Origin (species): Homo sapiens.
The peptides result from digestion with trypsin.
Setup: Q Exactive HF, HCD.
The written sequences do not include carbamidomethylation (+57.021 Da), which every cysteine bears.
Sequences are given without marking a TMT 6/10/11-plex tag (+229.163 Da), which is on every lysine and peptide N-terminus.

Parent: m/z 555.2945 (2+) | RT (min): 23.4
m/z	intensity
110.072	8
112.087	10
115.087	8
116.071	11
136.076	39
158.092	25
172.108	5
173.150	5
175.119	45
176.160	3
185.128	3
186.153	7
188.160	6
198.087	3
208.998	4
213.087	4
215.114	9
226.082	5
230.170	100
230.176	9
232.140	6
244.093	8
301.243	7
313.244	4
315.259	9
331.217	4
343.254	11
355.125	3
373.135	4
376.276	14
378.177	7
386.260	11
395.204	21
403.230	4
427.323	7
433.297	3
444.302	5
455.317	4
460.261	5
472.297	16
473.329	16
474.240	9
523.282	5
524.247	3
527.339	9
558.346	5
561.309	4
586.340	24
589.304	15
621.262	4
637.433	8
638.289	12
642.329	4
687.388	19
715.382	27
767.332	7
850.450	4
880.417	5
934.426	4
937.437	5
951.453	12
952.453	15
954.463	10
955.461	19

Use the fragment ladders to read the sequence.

The 2+ precursor at m/z 555.2945 corresponds to a neutral mass of 1108.574 Da.

y ions: C-terminus first, starting mass water plus a proton (19.018):
y1 175.119: +156.101 = R
y2 232.140: +57.021 = G
y3 395.204: +163.064 = Y
y4 524.247: +129.043 = E
y5 638.289: +114.042 = N
y6 767.332: +129.043 = E
Delta (MH+ - last y): 342.25 = L/I with the terminal +229.16

b series from the N-terminal end, starting value H+ (1.007):
b1 343.254: +342.247 = L/I with the terminal +229.16
b2 472.297: +129.043 = E
b3 586.340: +114.043 = N
b4 715.382: +129.042 = E
Mass difference, last b ion to MH+ minus H2O: 376.19 = an unread stretch

Match = LENEYGR, mass (calc.) = 1108.572 Da. Caveat: nothing in these steps tells L from I.

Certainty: secure, 99%
Fragment ions:
mz,ion
175.119,y1+ +R
232.140,y2+ +G
395.204,y3+ +Y
524.247,y4+ +E
638.289,y5+ +N
767.332,y6+ +E
343.254,b1+ +L
472.297,b2+ +E
586.340,b3+ +N
715.382,b4+ +E
158.092,y1-NH3+
215.114,y2-NH3+
378.177,y3-NH3+
621.262,y5-NH3+
315.259,a1+
444.302,a2+
558.346,a3+
687.388,a4+
355.125,ENE-H2O internal
373.135,ENE internal
112.087,imm. R-NH3
136.076,imm. Y
230.170,cleaved tag